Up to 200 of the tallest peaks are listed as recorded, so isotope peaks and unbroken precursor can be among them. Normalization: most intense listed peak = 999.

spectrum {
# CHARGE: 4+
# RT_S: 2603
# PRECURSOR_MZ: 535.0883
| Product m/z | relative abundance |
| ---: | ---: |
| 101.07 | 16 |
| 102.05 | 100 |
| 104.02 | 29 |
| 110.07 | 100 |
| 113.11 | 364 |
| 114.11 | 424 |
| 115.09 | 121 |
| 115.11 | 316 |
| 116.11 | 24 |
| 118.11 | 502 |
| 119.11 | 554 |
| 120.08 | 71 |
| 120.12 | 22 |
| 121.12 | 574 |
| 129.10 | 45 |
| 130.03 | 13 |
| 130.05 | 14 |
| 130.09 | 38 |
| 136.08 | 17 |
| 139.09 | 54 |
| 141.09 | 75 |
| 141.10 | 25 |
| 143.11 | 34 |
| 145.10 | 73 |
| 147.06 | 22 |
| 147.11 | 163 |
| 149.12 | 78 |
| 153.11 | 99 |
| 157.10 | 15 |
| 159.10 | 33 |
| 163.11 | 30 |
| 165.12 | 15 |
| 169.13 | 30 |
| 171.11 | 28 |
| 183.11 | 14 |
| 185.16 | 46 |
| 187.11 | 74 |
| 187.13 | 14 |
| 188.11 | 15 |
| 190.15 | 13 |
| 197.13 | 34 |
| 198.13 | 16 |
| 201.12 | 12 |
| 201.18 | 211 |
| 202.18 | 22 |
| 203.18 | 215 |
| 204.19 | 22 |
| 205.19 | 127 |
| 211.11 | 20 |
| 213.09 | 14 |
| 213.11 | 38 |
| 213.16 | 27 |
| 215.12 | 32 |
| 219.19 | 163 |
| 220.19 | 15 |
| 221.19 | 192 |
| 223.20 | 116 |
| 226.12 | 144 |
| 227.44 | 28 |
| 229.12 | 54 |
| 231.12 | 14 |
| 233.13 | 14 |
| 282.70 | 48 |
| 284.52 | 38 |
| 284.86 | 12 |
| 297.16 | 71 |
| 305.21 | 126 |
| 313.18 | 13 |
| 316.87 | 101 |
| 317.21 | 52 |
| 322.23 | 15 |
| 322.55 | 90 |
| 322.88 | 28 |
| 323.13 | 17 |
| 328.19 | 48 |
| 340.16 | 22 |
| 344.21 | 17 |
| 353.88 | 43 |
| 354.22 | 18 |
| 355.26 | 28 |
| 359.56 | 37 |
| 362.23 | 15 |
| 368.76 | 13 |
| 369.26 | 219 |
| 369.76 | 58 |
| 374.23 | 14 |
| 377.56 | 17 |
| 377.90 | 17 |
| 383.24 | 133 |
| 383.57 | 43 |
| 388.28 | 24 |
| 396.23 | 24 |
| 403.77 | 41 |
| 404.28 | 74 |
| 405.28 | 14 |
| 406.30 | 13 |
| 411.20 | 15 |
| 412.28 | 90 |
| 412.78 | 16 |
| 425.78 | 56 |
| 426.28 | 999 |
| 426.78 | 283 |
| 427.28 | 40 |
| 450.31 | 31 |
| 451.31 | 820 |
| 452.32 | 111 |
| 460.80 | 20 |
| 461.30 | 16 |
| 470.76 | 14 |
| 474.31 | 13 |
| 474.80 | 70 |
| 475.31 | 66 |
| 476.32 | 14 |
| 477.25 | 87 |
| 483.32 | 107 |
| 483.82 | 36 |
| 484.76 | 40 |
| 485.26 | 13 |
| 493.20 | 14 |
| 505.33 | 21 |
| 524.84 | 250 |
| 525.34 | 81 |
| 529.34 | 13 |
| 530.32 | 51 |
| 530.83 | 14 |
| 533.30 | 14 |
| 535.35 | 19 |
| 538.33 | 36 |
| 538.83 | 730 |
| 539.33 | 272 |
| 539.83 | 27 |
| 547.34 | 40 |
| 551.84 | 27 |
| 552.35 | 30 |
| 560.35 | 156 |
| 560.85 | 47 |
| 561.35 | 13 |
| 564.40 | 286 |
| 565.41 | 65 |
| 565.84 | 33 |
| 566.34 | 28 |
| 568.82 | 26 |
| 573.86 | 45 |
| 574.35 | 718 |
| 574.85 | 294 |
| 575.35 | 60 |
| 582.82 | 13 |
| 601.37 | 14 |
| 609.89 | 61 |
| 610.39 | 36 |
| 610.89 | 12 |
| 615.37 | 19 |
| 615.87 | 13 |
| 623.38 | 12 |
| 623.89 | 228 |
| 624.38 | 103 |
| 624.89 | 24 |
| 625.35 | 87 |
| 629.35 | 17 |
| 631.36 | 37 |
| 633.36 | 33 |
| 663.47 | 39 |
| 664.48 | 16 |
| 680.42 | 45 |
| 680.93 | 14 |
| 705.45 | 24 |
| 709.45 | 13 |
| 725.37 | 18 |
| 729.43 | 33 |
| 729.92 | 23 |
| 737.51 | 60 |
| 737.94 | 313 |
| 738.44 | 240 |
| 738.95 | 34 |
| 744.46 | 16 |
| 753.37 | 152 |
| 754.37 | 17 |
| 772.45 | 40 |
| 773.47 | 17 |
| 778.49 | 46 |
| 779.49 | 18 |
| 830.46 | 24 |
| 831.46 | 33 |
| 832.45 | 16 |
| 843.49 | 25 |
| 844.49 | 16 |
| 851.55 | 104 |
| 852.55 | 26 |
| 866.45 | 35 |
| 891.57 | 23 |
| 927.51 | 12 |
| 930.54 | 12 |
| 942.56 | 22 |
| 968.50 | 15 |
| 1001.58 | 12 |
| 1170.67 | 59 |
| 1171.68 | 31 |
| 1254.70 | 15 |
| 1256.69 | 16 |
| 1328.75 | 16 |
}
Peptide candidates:
* (+304.21)-K(+304.21)NPQAVLDVLK(+304.21) - very high
PTMs: an iTRAQ 8-plex tag on the N-terminus, an iTRAQ 8-plex tag on K1 and an iTRAQ 8-plex tag on K11; Chemical formula: C76[13C]21H169N24[15N]3O25; Calculated monoisotopic mass: 2136.3399 Da; Mass error: -7.4 ppm; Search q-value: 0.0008
Peak annotations: immonium Q = 101.07, tag reporter = 113.11, tag reporter = 114.11, tag reporter = 115.11, tag reporter = 116.11, tag reporter = 118.11, tag reporter = 119.11, tag reporter = 120.12, tag reporter = 121.12, internal AV = 171.11, internal VL-CO = 185.16, internal LD-CO = 201.12, internal VL = 213.16, internal PQ = 226.12, internal LD = 229.12, y2++ = 282.70, whole tag = 305.21, internal NPQ = 340.16, b1++ = 369.26, b1++ iso1 = 369.76, internal NPQA = 411.20, b2++ = 426.28, b2++ iso1 = 426.78, b2++ iso2 = 427.28, y1+ = 451.31, y1+ iso1 = 452.32, b3++ = 474.80, b4-NH3++ = 530.32, b4-NH3++ iso1 = 530.83, b4++ = 538.83, b4++ iso1 = 539.33, b4++ iso2 = 539.83, y2+ = 564.40, b5-NH3++ = 565.84, b5-NH3++ iso1 = 566.34, b5++ = 574.35, b5++ iso1 = 574.85, b5++ iso2 = 575.35, b6-NH3++ = 615.37, b6-NH3++ iso1 = 615.87, b6++ = 623.89, b6++ iso1 = 624.38, y3+ = 663.47, b7++ = 680.42, b1+ = 737.51, b8++ = 737.94, b8++ iso1 = 738.44, b8++ iso2 = 738.95, y4+ = 778.49, y4+ iso1 = 779.49, b2+ = 851.55, b2+ iso1 = 852.55, y5+ = 891.57

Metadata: The sample under study is from Capra hircus. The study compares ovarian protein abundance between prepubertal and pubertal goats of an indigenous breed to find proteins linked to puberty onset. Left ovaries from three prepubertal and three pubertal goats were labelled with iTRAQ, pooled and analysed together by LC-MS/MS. Experimental condition: strain: Anhui white goat; material: ovary; itraq mix: prepubertal and pubertal ovaries. Peptides were generated by digestion with trypsin. Instrument | Q Exactive HF.